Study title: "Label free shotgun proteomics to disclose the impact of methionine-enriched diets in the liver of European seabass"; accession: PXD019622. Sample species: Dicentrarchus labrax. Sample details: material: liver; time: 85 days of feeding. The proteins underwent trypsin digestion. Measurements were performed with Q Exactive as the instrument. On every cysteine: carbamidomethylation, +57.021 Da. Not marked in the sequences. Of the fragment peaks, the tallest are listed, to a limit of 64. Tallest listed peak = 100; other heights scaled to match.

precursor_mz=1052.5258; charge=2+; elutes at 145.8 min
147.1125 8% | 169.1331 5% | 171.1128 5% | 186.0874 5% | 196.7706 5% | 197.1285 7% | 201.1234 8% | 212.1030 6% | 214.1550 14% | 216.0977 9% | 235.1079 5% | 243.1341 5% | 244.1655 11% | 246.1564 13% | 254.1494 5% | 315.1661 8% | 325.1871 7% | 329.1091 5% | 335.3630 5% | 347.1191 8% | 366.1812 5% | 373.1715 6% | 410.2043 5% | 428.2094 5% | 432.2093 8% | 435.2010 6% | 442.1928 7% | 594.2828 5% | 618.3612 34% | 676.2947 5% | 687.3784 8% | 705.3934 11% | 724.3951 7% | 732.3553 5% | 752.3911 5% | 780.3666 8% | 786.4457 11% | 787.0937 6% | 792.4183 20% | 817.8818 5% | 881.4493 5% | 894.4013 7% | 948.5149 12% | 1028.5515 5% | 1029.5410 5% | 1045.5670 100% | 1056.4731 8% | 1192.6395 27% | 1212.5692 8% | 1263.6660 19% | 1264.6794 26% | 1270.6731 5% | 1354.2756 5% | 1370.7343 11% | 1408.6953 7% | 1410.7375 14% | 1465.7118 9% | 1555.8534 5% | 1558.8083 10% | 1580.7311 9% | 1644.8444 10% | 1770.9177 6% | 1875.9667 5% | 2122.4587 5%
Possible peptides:
1. SSDGLSFFAFPGVSSPNLFK (0.99)
Calculated mass: 2103.0313 Da
Precursor error: +2.7 ppm
Explained intensity: 58%
Cleavages seen: 11 of 19
Protein match: Heme oxygenase (LOC127354161, A1YVV0)
Protein's organism: Dicentrarchus labrax
Order not fixed by the main ion series: S1-G4, S6-F7, G12-V13, P16-F19
Fragment annotation:
  147.1125 y1
  171.1128 internal GL
  201.1234 internal LS
  212.1030 internal PN
  235.1079 internal SF
  254.1494 internal PGV
  325.1871 internal PNL
  329.1091 b4-H2O
  347.1191 b4
  366.1812 internal FFA
  373.1715 internal SDGL
  442.1928 b5-H2O
  618.3612 y5
  676.2947 b7-H2O
  687.3784 y6-H2O
  705.3934 y6
  792.4183 y7
  894.4013 b9-H2O
  948.5149 y9
  1045.5670 y10
  1192.6395 y11
  1263.6660 y12
  1264.6794 y12 isotope
  1410.7375 y13
  1644.8444 y15